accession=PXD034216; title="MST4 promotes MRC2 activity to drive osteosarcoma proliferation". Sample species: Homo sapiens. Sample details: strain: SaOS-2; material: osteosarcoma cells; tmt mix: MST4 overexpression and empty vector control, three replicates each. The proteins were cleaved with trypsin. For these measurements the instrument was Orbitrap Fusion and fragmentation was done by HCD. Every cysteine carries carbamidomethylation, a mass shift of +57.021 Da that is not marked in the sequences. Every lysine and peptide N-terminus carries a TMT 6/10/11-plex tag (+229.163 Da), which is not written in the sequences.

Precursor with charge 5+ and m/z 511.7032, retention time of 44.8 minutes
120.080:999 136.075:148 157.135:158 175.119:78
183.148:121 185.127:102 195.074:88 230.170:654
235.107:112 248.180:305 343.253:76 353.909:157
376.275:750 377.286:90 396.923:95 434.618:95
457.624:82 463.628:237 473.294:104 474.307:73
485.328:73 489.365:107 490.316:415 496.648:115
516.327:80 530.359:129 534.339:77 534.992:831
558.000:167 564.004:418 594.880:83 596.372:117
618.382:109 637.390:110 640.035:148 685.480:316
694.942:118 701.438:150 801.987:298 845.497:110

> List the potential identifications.
KKDEISVDSLDFNK (secure, 99%)

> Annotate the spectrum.
376.28 = y1, 490.32 = y2, 637.39 = y3, 530.36 = b3^2, 353.91 = b3^3, 594.88 = b4^2, 396.92 = b4^3, 434.62 = b5^3, 694.94 = b6^2, 463.63 = b6^3, 496.65 = b7^3, 801.99 = b8^2, 534.99 = b8^3, 845.50 = b9^2, 564.00 = b9^3, 640.04 = b11^3, 473.29 = y2-NH3, 120.08 = imm(F), 230.17 = tag ion

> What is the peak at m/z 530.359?
m/z 530.359: b3^2, the first 3 residues (KKD), charge 2+.